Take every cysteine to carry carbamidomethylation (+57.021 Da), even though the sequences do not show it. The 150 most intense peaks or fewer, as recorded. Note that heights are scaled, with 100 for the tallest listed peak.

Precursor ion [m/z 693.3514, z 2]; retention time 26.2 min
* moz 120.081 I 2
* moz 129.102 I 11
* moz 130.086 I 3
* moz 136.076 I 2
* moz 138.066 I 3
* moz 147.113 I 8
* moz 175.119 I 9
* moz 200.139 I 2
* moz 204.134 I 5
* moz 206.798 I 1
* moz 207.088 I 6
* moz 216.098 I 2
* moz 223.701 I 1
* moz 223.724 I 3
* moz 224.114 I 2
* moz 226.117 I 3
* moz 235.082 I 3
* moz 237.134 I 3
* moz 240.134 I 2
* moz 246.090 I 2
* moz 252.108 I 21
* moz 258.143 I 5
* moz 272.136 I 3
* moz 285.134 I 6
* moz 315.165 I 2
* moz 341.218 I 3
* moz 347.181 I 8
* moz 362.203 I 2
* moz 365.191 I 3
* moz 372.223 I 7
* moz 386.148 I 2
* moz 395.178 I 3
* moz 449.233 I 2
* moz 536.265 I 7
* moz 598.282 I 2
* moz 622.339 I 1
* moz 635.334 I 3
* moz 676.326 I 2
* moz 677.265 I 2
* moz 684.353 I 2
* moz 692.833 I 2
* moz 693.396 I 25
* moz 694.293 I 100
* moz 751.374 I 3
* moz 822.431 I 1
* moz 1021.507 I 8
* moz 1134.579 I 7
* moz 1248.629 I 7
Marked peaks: 147.113 y1, 362.203 y3, 449.233 y4, 536.265 y5, 635.334 y6, 1021.507 y10, 1134.579 y11, 1248.629 y12, 252.108 b2, 365.191 b3, 622.339 b6, 751.374 b7, 129.102 y1-H2O, 130.086 y1-NH3, 258.143 y2-NH3, 235.082 b2-NH3, 347.181 b3-H2O, 224.114 a2, 684.353 p-H2O++, 216.098 internal SQ
Peptide: HNIGSLEVSSSQK
Probability: 0.99
Chemical formula: C57H96N18O22
Calculated mass: 1384.6947 Da
Intensity explained: 35%
Bond coverage: 9 of 12
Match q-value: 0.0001
Taxon: Mus musculus
Precursor neutral mass: 1384.688 Da
Residues whose order the peaks leave open: G4-L6, S11-Q12

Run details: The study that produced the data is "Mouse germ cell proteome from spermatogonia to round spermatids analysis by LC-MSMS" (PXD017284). organism=Mus musculus. Lysis in urea/thiourea/SDS buffer, DTT reduction, IAM alkylation, trypsin digestion; high-pH reversed-phase fractionation into five fractions; Ultimate 3000 nanoLC with Q Exactive HF data-dependent MS/MS. Recorded for this sample: material: male germ cells; fraction: fraction 2. The protease used was trypsin. Spectra were acquired by HCD fragmentation; the instrument was Q Exactive HF.